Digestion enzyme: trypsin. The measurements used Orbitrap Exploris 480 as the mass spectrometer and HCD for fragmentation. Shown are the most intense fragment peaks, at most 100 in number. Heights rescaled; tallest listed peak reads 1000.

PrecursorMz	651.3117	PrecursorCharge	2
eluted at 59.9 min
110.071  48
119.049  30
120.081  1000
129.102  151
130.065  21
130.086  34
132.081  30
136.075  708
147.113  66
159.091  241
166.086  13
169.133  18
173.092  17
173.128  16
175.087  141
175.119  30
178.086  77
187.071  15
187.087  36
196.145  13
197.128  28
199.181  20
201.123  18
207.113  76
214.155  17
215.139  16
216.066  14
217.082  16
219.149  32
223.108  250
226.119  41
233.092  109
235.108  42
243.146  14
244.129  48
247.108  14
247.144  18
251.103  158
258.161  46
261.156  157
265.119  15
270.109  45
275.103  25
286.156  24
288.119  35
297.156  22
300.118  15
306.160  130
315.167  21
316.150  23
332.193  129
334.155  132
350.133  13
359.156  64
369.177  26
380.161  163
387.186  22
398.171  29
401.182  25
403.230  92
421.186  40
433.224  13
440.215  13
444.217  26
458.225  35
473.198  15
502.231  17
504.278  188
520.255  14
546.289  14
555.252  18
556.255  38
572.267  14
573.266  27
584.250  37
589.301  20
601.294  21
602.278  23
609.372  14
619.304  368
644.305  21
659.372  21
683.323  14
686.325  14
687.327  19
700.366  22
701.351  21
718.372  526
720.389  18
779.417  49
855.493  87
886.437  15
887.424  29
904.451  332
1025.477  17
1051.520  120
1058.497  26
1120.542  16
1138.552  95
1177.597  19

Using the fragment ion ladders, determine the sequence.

Neutral precursor mass: 1300.609 Da, from m/z 651.3117 at charge 2+.

The y ions, taken from the C-terminus, build up from water plus a proton (19.018):
y1 147.113: +128.095 = K
y2 261.156: +114.043 = N
y3 332.193: +71.037 = A
y4 403.230: +71.037 = A
y5 504.278: +101.048 = T
y6 619.304: +115.026 = D
y7 718.372: +99.068 = V
y8 904.451: +186.079 = W
y9 1051.520: +147.069 = F
y10 1138.552: +87.032 = S
Delta mass, final y ion to intact peptide (MH+): 163.06 = Y

Here is the b series, read from the N-terminus and starting from a proton (1.007):
b2 251.103: +250.096 = possibly S + Y
b3 398.171: +147.068 = F
b4 584.250: +186.079 = W
b5 683.323: +99.073 = V

The spectrum matches YSFWVDTAANK, whose calculated mass is 1300.609 Da.

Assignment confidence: 99%
Assignments:
120.081,imm. F
129.102,y1-H2O
130.086,y1-NH3
136.075,imm. Y
147.113,y1
159.091,imm. W
173.092,TA internal
207.113,SF-CO internal
217.082,DT internal
223.108,a2
233.092,b2-H2O
235.108,SF internal
243.146,y2-H2O
244.129,y2-NH3
251.103,b2
258.161,WV-CO internal
261.156,y2
270.109,DTA-H2O internal
286.156,WV internal
288.119,DTA internal
306.160,FW-CO internal
315.167,y3-NH3
316.150,VDT internal
332.193,y3
334.155,FW internal
359.156,DTAA internal
380.161,b3-H2O
387.186,VDTA internal
398.171,b3
401.182,WVD internal
403.230,y4
421.186,SFW internal
433.224,FWV internal
444.217,y8-NH3 2+
502.231,WVDT internal
504.278,y5
520.255,SFWV internal
556.255,a4
584.250,b4
601.294,y6-H2O
602.278,y6-NH3
619.304,y6
683.323,b5
700.366,y7-H2O
701.351,y7-NH3
718.372,y7
886.437,y8-H2O
887.424,y8-NH3
904.451,y8
1051.520,y9
1120.542,y10-H2O
1138.552,y10